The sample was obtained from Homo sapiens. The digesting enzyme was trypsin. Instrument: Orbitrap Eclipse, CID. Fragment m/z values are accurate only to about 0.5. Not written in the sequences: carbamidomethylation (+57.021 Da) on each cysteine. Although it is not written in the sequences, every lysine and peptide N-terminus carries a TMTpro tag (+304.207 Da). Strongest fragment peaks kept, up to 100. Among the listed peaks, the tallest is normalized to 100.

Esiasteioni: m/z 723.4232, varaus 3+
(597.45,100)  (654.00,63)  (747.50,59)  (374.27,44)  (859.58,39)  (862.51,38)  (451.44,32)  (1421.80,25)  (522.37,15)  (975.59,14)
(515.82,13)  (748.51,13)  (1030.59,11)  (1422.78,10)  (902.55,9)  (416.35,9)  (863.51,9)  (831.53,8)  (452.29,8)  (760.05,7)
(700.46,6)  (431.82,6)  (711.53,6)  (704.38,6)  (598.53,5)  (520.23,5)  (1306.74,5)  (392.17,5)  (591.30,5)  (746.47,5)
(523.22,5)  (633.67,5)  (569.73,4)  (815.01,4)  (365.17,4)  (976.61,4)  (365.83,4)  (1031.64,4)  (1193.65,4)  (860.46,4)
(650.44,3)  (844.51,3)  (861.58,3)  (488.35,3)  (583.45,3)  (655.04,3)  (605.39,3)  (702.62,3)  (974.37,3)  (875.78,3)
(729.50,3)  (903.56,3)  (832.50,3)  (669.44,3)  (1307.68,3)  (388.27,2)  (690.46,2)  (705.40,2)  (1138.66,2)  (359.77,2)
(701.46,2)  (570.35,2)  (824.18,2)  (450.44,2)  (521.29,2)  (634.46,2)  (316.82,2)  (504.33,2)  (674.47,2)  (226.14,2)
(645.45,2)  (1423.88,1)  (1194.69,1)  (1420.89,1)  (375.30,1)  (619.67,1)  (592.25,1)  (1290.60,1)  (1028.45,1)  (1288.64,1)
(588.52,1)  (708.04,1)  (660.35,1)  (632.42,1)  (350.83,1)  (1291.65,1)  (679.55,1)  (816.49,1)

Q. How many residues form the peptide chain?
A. Peptide length = 14 residues.

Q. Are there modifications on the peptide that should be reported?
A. No.

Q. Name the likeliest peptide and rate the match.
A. AQTILAQYLDPQAK (near certain)

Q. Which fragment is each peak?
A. 374.27 [y4++] | 416.35 [b5++] | 431.82 [y5++] | 451.44 [y1] | 452.29 [y1 iso1] | 488.35 [y6++] | 515.82 [b7++] | 522.37 [y2] | 523.22 [y2 iso1] | 569.73 [y7++] | 597.45 [b8++] | 605.39 [b3] | 650.44 [y3] | 654.00 [b9++] | 669.44 [y9++] | 690.46 [a4] | 700.46 [b4-H2O] | 711.53 [b10++] | 729.50 [y4-H2O] | 747.50 [y4] | 748.51 [y4 iso1] | 760.05 [b11++] | 815.01 [b12-H2O++] | 831.53 [b5] | 832.50 [b5 iso1] | 844.51 [y5-H2O] | 859.58 [b13++] | 862.51 [y5] | 863.51 [y5 iso1] | 902.55 [b6] | 903.56 [b6 iso1] | 975.59 [y6] | 976.61 [y6 iso1] | 1030.59 [b7] | 1031.64 [b7 iso1] | 1138.66 [y7] | 1193.65 [b8] | 1194.69 [b8 iso1] | 1306.74 [b9] | 1307.68 [b9 iso1] | 1421.80 [b10] | 1422.78 [b10 iso1]

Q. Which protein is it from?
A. Rhodopsin kinase GRK1 (GRK1, Q15835), residues 107 to 120.

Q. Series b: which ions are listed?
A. b3, b5, b6, b7, b8, b9, b10, b11 and b13.

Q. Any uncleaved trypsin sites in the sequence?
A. There are none.

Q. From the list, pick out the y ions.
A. y1, y2, y3, y4, y5, y6, y7 and y9.